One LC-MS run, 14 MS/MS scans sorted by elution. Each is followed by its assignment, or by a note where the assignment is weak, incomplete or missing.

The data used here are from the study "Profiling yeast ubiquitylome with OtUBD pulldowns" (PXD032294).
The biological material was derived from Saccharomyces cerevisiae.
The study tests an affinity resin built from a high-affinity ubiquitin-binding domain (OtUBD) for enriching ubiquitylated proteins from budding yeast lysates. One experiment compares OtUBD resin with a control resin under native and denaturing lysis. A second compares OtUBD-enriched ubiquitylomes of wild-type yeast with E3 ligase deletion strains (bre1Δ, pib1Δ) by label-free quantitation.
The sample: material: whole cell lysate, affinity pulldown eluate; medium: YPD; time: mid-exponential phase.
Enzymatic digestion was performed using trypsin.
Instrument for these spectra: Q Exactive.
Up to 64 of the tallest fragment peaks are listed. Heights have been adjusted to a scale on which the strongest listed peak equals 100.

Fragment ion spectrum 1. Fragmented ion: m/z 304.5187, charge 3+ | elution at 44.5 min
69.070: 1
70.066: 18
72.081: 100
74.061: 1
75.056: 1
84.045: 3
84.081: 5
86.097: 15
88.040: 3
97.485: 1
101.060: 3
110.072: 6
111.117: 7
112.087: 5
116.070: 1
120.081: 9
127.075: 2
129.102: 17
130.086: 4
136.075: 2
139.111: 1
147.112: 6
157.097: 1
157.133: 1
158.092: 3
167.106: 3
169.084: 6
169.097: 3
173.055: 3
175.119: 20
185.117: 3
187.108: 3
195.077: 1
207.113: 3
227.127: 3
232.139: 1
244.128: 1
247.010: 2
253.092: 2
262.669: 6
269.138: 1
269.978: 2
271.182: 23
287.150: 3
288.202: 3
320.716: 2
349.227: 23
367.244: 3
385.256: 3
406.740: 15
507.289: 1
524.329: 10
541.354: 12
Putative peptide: VN(deam)GVPLRR (0.99)
Fragment assignments: imm P 70.066, imm V 72.081, imm L/I 86.097, imm R-NH3 112.087, int GV-CO 129.102, int GV 157.097, y1-NH3 158.092, int N(deam)G 173.055, y1 175.119, a2 187.108, a3 244.128, y4-NH3^2 262.669, y4^2 271.182, y5^2 320.716, y6^2 349.227, int PLR 367.244, y7^2 406.740, y4-NH3 524.329, y4 541.354

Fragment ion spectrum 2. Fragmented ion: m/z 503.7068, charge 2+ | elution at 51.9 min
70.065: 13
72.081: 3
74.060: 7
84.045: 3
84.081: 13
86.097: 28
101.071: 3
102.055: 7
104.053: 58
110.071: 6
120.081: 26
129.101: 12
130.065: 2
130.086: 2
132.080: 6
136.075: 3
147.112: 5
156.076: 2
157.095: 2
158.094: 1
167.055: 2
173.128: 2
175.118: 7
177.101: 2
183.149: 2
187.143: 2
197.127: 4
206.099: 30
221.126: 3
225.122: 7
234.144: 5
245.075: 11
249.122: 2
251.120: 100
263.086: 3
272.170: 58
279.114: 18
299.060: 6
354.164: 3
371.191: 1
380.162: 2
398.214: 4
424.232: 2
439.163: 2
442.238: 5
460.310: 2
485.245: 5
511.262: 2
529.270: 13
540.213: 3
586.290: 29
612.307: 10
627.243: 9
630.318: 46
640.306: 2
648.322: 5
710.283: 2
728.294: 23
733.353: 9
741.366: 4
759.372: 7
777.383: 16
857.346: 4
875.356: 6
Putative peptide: MFTSTS(ph)PR (0.98)
Fragment assignments: imm P 70.065, imm T 74.060, imm M 104.053, imm F 120.081, y1-NH3 158.094, y1 175.118, int FT-CO 221.126, int FT 249.122, a2 251.120, y2 272.170, b2 279.114, b3 380.162, y3 439.163, y4-H3PO4 442.238, y5-H3PO4 529.270, y4 540.213, y5 627.243, y6-H3PO4 630.318, y6-H2O 710.283, y6 728.294, y7-H3PO4 777.383, y7-H2O 857.346, y7 875.356

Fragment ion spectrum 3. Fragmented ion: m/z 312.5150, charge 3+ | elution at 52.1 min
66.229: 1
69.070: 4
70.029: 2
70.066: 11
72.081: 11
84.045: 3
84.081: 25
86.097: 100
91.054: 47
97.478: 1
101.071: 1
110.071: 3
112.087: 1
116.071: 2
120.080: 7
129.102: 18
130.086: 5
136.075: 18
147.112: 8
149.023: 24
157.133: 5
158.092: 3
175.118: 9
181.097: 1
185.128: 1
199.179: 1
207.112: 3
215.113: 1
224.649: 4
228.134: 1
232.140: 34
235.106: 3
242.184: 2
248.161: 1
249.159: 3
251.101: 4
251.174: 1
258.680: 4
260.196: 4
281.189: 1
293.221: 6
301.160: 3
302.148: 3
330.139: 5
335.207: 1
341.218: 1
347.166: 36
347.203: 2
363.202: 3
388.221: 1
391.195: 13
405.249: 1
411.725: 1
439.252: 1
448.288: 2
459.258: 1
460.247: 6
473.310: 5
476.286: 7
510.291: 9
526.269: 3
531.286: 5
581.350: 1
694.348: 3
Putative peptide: LKYALN(deam)GR (0.99)
Fragment assignments: imm K-NH3 84.081, imm L/I 86.097, imm R-NH3 112.087, imm Y 136.075, int AL-CO 157.133, y1-NH3 158.092, y1 175.118, int AL 185.128, int YA-CO 207.112, y2-NH3 215.113, y2 232.140, int YA 235.106, b2 242.184, y3-NH3 330.139, y3 347.166, int KYA 363.202, b3-NH3 388.221, b3 405.249, y7^2 411.725, a4 448.288, b4-NH3 459.258, y4 460.247, b4 476.286, y5 531.286, y6 694.348

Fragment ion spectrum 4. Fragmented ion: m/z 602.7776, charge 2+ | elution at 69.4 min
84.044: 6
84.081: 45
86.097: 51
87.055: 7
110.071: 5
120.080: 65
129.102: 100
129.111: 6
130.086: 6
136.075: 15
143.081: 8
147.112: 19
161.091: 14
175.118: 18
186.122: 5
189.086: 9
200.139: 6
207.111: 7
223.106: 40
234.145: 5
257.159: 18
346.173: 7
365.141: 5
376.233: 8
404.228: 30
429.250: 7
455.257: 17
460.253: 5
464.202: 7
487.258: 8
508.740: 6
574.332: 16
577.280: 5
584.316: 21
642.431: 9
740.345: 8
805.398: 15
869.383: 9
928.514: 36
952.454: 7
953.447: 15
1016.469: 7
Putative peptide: SYNVYIDDSK as its M+1 isotope (0.90)
Fragment assignments: imm K-NH3 84.081, imm L/I 86.097, imm N 87.055, y1-H2O 129.102, y1-NH3 130.086, imm Y 136.075, y1 147.112, a2 223.106, y2 234.145, b3 365.141, y4 464.202, y5 577.280, y6 740.345, y8 953.447

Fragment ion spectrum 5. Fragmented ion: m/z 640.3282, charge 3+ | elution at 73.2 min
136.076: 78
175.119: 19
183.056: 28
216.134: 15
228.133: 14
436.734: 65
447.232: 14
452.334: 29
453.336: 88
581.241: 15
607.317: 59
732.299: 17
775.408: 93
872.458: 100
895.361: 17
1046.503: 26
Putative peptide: M(ox)YNRPPVTAPPAPAYTR as its M+1 isotope (0.90)
Fragment assignments: imm Y 136.076, y1 175.119, y8^2 436.734, b4 581.241, y5 607.317, y7 775.408, y8 872.458, b9 1046.503

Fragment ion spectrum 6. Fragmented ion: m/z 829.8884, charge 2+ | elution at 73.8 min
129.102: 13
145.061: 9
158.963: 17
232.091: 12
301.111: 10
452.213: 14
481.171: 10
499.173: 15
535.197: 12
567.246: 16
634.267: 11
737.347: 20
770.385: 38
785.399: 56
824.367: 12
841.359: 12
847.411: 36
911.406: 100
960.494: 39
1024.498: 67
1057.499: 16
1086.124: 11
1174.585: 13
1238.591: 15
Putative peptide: SGSSTDVLSSGIDSM(ox)AK as its M+1 isotope (0.99)
Fragment assignments: y1-H2O 129.102, b2 145.061, b3 232.091, b4-H2O 301.111, y4 452.213, b6 535.197, y5 567.246, b7 634.267, y7 737.347, y8 824.367, y9-CH4SO 847.411, y9 911.406, y10-CH4SO 960.494, y10 1024.498, y12-CH4SO 1174.585, y12 1238.591

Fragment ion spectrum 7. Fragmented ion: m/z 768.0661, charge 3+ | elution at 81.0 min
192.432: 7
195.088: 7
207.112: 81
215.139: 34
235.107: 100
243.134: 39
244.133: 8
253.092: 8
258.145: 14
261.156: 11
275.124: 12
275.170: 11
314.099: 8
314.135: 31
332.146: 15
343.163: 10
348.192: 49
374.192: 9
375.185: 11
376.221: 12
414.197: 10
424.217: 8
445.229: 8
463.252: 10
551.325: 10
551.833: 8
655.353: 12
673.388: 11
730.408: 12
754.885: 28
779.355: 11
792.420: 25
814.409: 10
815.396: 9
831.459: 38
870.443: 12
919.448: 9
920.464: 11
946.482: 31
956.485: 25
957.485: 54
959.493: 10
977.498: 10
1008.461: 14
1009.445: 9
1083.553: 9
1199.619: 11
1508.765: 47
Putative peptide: SFIIGHHPLNTHDTGPLSTQK as its M+2 isotope (0.99)
Fragment assignments: int GH 195.088, a2 207.112, b2 235.107, int HD 253.092, y2-NH3 258.145, int HH 275.124, y2 275.170, int GHH 332.146, b3 348.192, y3 376.221, b8^2 445.229, y4 463.252, b6 655.353, y6 673.388, y7 730.408, y14^2 754.885, b7 792.420, b15^2 814.409, y8 831.459, y17^2 920.464, y9 946.482, y10 1083.553, b11-H2O 1199.619, y14 1508.765

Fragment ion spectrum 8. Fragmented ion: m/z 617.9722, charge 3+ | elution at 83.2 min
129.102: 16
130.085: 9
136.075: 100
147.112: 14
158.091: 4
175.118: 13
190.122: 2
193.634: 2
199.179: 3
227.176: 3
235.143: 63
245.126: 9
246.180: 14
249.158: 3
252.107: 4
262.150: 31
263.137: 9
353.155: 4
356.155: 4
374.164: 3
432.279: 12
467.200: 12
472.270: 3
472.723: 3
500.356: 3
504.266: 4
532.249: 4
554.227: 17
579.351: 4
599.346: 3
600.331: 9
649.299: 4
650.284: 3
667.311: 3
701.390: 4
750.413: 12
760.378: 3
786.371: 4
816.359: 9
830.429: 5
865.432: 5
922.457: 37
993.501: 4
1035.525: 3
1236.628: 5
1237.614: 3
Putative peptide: YVTNHNSLGDGNFSVVK as its M+1 isotope (0.99)
Fragment assignments: y1-H2O 129.102, y1-NH3 130.085, imm Y 136.075, y1 147.112, a2 235.143, b2-H2O 245.126, y2 246.180, int NH 252.107, b2 263.137, int TNH 353.155, y4 432.279, int TNHN 467.200, y5 579.351, y7 750.413, y15-NH3^2 786.371, b7 816.359, y8 865.432, y9 922.457, y12 1236.628

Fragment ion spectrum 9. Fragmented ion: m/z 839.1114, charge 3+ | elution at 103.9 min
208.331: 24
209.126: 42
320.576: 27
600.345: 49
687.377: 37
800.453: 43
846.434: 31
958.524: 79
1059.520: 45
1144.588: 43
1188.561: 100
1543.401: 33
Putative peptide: KSSISSQGAPSVLQADGTISPNLTR as its M+1 isotope (0.90)
Fragment assignments: y5 600.345, y6 687.377, y7 800.453, b9 846.434, y9 958.524, y11 1144.588

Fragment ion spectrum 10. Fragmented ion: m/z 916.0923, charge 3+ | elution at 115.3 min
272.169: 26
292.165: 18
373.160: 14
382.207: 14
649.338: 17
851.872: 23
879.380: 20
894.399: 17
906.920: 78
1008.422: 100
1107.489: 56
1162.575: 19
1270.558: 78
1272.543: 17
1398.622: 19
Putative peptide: VLYKPTSSN(deam)GNWQYVEDDETFPR (0.75); alternatively VLYKPTSSNGN(deam)WQYVEDDETFPR (0.15)
Fragment assignments, assuming the first: y2 272.169, int YK 292.165, y5 649.338, y7 879.380, y8 1008.422, y9 1107.489, b11 1162.575, y10 1270.558, y11 1398.622

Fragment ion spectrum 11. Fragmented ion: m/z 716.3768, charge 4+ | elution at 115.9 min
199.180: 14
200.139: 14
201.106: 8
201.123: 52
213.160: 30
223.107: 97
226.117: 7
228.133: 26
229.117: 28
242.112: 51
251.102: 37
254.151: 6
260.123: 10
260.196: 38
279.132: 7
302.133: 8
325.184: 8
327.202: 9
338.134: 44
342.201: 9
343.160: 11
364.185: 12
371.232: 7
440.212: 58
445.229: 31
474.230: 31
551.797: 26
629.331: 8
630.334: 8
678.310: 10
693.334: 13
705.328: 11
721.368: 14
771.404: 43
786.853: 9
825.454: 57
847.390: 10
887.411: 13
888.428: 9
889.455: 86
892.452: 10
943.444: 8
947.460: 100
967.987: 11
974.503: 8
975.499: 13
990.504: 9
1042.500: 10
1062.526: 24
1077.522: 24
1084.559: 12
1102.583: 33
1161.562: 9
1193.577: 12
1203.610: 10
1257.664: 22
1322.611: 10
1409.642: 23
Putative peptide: KEYRPVDTIPLNDLESTPVM(ox)VNSAR as its M+2 isotope (0.85)
Fragment assignments: int PLN 325.184, int LND 343.160, int PLND 440.212, y8^2 445.229, b9^2 551.797, y6-CH4SO 629.331, y6-CH4SO+i 630.334, y6 693.334, b13^2 771.404, y8-CH4SO 825.454, y8 889.455, b15^2 892.452, y9 990.504, y10 1077.522, b19^2 1084.559, b9 1102.583

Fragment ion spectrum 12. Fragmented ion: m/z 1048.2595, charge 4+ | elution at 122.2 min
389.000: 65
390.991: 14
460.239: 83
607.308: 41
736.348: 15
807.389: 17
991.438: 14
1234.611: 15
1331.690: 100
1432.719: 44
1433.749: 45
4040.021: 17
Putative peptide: VQGTHTVQSSTQEDKILDGDTSNSQVTPSLNIAEFPTDK as its M+2 isotope (0.30); alternatively VQGTHTVQSSTQEDKILDGDTSN(deam)SQVTPSLNIAEFPTDK as its M+1 isotope (0.15)
Fragment assignments, assuming the first: y4 460.239, y5 607.308, y6 736.348, y7 807.389, y11 1234.611, y12 1331.690, y13 1432.719

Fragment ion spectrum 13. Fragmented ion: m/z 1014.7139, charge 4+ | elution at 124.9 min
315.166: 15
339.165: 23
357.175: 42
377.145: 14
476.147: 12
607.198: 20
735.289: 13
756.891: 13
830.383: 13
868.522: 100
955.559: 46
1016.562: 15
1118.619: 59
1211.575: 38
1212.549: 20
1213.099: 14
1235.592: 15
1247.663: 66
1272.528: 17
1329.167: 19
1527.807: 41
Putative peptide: LVDDDENNPSHYPHPYEYEIDHQEYSPEILQIR as its M+1 isotope (0.40); alternatively LVDDDEN(deam)NPSHYPHPYEYEIDHQEYSPEILQIR (0.10); alternatively LVDDDENN(deam)PSHYPHPYEYEIDHQEYSPEILQIR (0.10)
Fragment assignments, assuming the first: y12^2 756.891, y7 868.522, y8 955.559, y9 1118.619, y19^2 1211.575, y10 1247.663

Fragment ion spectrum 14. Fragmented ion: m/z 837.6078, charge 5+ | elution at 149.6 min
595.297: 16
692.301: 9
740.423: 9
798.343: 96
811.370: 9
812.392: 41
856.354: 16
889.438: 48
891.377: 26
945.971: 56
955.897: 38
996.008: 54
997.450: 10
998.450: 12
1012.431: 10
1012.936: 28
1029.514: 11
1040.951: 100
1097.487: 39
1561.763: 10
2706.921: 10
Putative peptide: NSKPSLLSSDEISHQPGLVIGIEADPDRDDWSEWYAR as its M+1 isotope (0.90)
Fragment assignments: y4 595.297, y10^2 692.301, b7 740.423, y12^2 798.343, y6 811.370, b15^2 812.392, b17^2 889.438, y14^2 891.377, b18^2 945.971, y15^2 955.897, y7 997.450, y7+i 998.450, y16^2 1012.431, y16^2+i 1012.936, b10 1029.514, y17^2 1040.951, y18^2 1097.487